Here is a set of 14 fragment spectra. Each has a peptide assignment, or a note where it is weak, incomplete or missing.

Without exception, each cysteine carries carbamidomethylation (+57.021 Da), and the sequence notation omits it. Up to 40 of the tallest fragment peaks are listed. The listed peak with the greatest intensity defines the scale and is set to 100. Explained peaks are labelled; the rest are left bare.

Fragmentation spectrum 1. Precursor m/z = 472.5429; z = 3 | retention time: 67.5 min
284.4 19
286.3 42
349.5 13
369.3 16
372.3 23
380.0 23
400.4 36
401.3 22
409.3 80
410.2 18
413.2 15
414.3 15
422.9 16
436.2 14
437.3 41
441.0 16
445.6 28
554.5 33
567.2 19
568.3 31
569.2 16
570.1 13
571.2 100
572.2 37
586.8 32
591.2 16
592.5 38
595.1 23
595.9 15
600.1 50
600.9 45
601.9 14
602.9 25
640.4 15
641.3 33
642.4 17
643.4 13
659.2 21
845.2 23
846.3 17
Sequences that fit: no peptide assigned
Precursor neutral mass: 1414.607 Da

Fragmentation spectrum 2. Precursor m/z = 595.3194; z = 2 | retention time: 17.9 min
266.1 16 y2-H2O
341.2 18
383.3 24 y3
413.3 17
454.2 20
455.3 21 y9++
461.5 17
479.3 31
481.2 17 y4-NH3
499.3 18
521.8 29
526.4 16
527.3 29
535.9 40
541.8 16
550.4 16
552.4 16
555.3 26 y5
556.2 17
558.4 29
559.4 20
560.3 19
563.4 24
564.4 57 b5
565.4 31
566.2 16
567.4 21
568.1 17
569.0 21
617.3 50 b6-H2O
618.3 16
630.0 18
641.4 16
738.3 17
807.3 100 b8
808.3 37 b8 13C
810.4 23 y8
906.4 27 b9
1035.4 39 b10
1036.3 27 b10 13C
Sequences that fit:
1) NR[Label:13C(6)15N(4)]VPSAGDVEK[Label:13C(6)15N(2)]	high
Calculated monoisotopic mass: 1188.6218 Da | Bonds covered: 7 of 10 | Source protein: Mitochondrial import receptor subunit TOM34 (TOMM34, Q15785) | Precursor neutral mass: 1188.624 Da | Order taken from the database: N1-R2, P4-S5, G7-D8

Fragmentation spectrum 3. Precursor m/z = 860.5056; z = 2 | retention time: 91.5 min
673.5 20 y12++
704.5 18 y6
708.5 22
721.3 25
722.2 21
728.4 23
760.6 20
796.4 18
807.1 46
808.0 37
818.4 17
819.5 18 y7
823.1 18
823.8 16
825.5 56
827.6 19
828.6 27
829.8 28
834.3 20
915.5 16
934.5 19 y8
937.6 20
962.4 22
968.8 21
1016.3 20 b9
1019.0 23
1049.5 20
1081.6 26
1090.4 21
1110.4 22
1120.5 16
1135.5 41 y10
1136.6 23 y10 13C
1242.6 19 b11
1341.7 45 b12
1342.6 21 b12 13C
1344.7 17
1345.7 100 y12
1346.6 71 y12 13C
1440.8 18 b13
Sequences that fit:
1) K[Label:2H(4)]LEPISNDDLLVVEK[Label:2H(4)]	high
Calculated monoisotopic mass: 1718.9906 Da | Bonds covered: 8 of 14 | Source protein: Myoferlin (MYOF, Q9NZM1) | Precursor neutral mass: 1718.997 Da | Order taken from the database: K1-E3, P4-I5, S6-N7, E14-K15

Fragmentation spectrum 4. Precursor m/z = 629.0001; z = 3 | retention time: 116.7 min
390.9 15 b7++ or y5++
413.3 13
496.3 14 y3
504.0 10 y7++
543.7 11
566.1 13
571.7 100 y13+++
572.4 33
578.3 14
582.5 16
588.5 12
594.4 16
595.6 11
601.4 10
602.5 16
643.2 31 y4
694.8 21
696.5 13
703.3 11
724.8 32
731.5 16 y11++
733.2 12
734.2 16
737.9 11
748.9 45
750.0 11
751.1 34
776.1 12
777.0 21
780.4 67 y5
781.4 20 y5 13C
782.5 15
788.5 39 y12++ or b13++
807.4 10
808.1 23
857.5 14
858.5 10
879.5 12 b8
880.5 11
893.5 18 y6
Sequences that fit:
1) TAHNLENVLIHFWER[Label:13C(6)]	high
Calculated monoisotopic mass: 1883.9738 Da | Bonds covered: 7 of 14 | Source protein: E3 ubiquitin-protein ligase listerin (LTN1, O94822) | Precursor neutral mass: 1883.978 Da | Order taken from the database: T1-A2, H3-N4, L5-V8, W13-R15

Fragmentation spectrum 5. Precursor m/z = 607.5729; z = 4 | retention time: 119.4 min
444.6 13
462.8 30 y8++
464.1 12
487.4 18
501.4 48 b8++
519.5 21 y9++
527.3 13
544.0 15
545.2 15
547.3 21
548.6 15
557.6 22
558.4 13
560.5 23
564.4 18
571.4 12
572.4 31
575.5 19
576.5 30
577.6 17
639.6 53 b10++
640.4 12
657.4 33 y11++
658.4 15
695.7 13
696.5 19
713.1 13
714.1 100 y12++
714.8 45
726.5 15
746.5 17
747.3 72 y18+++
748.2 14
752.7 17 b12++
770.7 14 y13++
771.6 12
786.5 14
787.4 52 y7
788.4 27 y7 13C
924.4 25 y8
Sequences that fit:
1) STVHR[Label:13C(6)]DWLLYIIHGFCGQSK[Label:2H(4)]	fairly high
Calculated monoisotopic mass: 2426.2563 Da | Bonds covered: 8 of 19 | Source protein: Polyphosphoinositide phosphatase (FIG4, Q92562) | Precursor neutral mass: 2426.262 Da | Order taken from the database: S1-T2, V3-W7, G14-K20

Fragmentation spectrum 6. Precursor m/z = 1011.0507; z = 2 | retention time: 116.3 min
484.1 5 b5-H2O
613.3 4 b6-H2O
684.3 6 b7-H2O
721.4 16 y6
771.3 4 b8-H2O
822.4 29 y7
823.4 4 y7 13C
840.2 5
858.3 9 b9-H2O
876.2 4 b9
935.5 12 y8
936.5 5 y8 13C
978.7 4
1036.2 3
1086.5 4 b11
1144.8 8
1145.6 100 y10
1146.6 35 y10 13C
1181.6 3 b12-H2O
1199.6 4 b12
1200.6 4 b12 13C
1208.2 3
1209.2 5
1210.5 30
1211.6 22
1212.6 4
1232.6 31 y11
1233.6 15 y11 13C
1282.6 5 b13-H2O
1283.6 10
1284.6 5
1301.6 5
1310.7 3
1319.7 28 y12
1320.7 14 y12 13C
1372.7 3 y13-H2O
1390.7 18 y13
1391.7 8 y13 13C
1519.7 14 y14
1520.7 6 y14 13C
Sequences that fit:
1) ETSALEASSPLLTGQILER[Label:13C(6)]	fairly high
Calculated monoisotopic mass: 2020.0784 Da | Bonds covered: 8 of 18 | Source protein: Conserved oligomeric Golgi complex subunit 2 (COG2, Q14746) | Precursor neutral mass: 2020.087 Da | Order taken from the database: E1-L5, P10-L11, G14-R19

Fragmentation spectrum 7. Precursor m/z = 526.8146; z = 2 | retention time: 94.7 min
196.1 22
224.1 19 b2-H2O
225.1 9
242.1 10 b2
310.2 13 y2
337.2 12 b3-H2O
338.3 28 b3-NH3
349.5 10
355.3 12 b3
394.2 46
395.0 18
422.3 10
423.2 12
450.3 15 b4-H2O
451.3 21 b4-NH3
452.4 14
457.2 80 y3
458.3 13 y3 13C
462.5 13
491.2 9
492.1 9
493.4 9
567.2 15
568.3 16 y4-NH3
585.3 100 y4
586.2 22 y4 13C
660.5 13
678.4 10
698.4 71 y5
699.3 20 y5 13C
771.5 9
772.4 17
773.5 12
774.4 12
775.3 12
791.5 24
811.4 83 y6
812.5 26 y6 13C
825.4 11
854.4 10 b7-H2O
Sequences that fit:
1) QLLLQFER[Label:13C(6)]	high
Calculated monoisotopic mass: 1051.6122 Da | Bonds covered: 5 of 7 | Source protein: Phosphatidylinositol 4-kinase type 2-alpha (PI4K2A, Q9BTU6) | Precursor neutral mass: 1051.615 Da | Order taken from the database: Q1-L2, E7-R8

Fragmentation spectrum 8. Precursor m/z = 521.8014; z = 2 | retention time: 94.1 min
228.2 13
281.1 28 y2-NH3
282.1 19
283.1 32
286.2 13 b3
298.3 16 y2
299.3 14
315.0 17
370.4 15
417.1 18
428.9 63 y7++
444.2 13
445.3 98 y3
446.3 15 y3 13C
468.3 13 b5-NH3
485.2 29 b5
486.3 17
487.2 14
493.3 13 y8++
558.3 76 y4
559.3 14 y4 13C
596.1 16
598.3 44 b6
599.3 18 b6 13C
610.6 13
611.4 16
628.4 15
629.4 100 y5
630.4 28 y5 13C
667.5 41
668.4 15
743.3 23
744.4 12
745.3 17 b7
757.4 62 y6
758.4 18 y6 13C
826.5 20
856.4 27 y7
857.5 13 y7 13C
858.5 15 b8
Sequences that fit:
1) GEVQALFLR[Label:13C(6)15N(4)]	high
Calculated monoisotopic mass: 1041.5846 Da | Bonds covered: 8 of 8 | Source protein: 4'-phosphopantetheine phosphatase (PANK4, Q9NVE7) | Precursor neutral mass: 1041.588 Da | Order taken from the database: none

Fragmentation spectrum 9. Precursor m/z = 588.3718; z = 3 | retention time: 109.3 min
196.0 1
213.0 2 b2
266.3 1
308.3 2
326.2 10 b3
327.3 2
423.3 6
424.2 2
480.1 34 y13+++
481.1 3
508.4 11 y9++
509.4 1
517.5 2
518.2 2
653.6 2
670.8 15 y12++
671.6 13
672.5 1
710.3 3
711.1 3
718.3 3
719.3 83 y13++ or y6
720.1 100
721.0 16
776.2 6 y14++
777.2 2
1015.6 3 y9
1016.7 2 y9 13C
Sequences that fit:
1) DPLPPLDPQAIK[Label:2H(4)]PILK[Label:2H(4)]	low
Precursor neutral mass: 1762.094 Da

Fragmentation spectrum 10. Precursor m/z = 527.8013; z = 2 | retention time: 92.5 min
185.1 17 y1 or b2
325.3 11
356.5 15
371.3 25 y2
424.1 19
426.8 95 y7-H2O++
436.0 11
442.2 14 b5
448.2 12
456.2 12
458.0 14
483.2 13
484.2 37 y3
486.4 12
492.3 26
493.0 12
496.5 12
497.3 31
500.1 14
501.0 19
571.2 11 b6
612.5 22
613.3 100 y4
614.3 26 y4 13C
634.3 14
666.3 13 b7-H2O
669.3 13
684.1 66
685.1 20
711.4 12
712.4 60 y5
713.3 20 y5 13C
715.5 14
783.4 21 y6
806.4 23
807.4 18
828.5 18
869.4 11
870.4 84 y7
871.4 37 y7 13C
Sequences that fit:
1) LASAVELWR[Label:13C(6)15N(4)]	high
Calculated monoisotopic mass: 1053.5846 Da | Bonds covered: 6 of 8 | Source protein: Unconventional myosin-IXb (MYO9B, Q13459) | Precursor neutral mass: 1053.588 Da | Order taken from the database: L1-A2, W8-R9

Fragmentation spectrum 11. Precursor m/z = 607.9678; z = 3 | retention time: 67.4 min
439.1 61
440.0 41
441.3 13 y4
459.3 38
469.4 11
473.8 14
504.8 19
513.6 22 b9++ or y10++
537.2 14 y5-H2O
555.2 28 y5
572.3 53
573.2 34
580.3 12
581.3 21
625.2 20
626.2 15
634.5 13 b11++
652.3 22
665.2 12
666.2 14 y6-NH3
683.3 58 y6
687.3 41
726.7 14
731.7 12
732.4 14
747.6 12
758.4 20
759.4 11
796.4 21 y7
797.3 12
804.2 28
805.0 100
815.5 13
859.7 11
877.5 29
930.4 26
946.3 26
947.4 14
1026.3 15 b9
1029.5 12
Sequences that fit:
1) GR[Label:13C(6)15N(4)]EEWESAALQNANTK[Label:13C(6)15N(2)]	fairly high
Calculated monoisotopic mass: 1820.8772 Da | Bonds covered: 4 of 15 | Source protein: E3 ubiquitin-protein ligase UBR4 (UBR4, Q5T4S7) | Precursor neutral mass: 1820.882 Da | Order taken from the database: G1-A9, A13-K16

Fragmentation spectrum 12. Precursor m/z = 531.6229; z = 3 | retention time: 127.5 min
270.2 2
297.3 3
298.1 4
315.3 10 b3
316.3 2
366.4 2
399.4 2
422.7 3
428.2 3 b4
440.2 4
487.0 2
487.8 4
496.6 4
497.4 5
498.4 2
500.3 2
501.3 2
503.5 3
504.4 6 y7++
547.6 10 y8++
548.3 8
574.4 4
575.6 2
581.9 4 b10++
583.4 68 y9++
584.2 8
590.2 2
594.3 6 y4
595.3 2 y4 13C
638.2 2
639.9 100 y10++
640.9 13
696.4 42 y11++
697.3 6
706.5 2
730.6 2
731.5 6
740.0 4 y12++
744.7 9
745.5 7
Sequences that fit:
1) NSLLASYIHYVFR[Label:13C(6)15N(4)]	high
Calculated monoisotopic mass: 1591.8386 Da | Bonds covered: 8 of 12 | Source protein: Dedicator of cytokinesis protein 7 (DOCK7, Q96N67) | Precursor neutral mass: 1591.847 Da | Order taken from the database: Y7-H9, V11-R13

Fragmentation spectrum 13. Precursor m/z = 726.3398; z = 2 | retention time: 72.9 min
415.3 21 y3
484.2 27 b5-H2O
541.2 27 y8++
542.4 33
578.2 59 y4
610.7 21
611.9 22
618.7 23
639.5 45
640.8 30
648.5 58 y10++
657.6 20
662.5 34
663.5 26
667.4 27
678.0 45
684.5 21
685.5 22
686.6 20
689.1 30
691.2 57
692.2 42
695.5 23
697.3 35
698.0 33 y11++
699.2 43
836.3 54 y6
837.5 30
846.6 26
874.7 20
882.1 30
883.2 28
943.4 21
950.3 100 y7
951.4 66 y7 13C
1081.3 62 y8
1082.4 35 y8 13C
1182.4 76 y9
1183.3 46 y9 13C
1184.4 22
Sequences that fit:
1) GVITMNEEYETR[Label:13C(6)15N(4)]	high
Calculated monoisotopic mass: 1450.6638 Da | Bonds covered: 8 of 11 | Source protein: Phosphatidylglycerophosphatase and protein-tyrosine phosphatase 1 (PTPMT1, Q8WUK0) | Precursor neutral mass: 1450.665 Da | Order taken from the database: E10-R12

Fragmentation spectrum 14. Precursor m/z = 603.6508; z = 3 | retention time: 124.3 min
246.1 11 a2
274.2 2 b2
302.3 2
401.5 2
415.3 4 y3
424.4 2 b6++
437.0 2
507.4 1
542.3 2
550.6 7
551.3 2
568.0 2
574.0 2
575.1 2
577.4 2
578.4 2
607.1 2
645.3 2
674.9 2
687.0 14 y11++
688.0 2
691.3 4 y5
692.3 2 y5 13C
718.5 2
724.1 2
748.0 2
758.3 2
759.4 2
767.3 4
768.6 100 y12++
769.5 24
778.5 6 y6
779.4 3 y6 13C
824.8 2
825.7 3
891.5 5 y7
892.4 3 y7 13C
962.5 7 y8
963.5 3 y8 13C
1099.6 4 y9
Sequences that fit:
1) CIYCIHALSLYLFK[Label:13C(6)15N(2)]	high
Calculated monoisotopic mass: 1807.9245 Da | Bonds covered: 8 of 13 | Source protein: Ras GTPase-activating-like protein IQGAP1 (IQGAP1, P46940) | Precursor neutral mass: 1807.931 Da | Order taken from the database: C1-I2, C4-I5, L10-Y11, L12-K14

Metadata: Source organism: Homo sapiens. Sample conditions: strain: RPE-1; material: cell lysate; extract: GFP nanotrap immunoprecipitation; silac channels: GFP (light), GFP-SNX3 (medium), GFP-SNX12 (heavy). Enzyme: trypsin. Spectra from LTQ Orbitrap Velos, fragmentation method CID. Fragment masses are of low resolution, good to about 0.5 m/z.